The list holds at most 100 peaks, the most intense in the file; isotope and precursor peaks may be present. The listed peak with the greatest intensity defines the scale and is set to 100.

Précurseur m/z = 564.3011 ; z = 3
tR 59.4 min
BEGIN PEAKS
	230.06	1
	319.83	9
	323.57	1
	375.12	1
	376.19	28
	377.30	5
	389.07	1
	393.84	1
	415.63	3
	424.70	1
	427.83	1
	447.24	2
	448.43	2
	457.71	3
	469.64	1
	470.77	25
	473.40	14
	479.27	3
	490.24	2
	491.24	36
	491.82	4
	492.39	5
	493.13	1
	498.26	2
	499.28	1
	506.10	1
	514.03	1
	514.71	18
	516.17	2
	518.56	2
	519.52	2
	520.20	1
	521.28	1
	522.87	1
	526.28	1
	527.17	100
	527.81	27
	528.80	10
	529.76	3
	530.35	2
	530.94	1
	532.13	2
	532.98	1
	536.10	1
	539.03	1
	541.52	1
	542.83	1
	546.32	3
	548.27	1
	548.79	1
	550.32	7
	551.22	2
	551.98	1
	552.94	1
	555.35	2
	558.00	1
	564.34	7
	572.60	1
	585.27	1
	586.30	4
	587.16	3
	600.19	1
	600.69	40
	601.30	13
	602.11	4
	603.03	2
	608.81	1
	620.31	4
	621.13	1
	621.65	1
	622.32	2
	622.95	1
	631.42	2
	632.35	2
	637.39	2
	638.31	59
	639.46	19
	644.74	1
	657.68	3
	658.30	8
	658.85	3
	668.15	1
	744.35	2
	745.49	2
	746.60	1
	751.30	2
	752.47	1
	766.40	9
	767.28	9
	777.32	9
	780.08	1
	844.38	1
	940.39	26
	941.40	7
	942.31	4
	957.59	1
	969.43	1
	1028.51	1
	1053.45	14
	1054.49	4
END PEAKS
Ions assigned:
  527.17 b7(2+)
  638.31 y3
  600.69 b8(2+)
  491.24 y2
  376.19 y1
  940.39 b6
  470.77 b6(2+)
  639.46 y3+i
  1053.45 b7
  319.83 y3(2+)
  777.32 b5
  658.30 b9(2+)
  941.40 b6+i
  377.30 y1+i
  1054.49 b7+i
  457.71 y5(2+)
  751.30 y4
  622.32 y8-18(2+)
Leading candidate: [+229.1629]-AEMSEYLFDK[+229.1629]
ID confidence: very strong, 99%
Mods: a TMT 6/10/11-plex tag on the N-terminus and a TMT 6/10/11-plex tag on K10
Elemental formula: C71[13C]8H121N13[15N]2O23S
Theoretical neutral mass: 1689.8690 Da
Precursor mass error: +7.4 ppm
Matched intensity: 63%
From protein: Integration host factor subunit alpha (ihfA, P0A6X9)
Position in protein: 6-15
Protein's organism: Escherichia coli
Stretches of unproven order: A1-E5

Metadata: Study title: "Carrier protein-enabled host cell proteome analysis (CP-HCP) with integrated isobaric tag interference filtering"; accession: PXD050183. Sample from Escherichia coli. Sample conditions: strain: DH5-alpha; material: cell lysate digest; medium: LB broth. Proteolysis was carried out with trypsin. Fragmentation by CID; spectra measured on Orbitrap Fusion. Fragment m/z values are accurate only to about 0.5.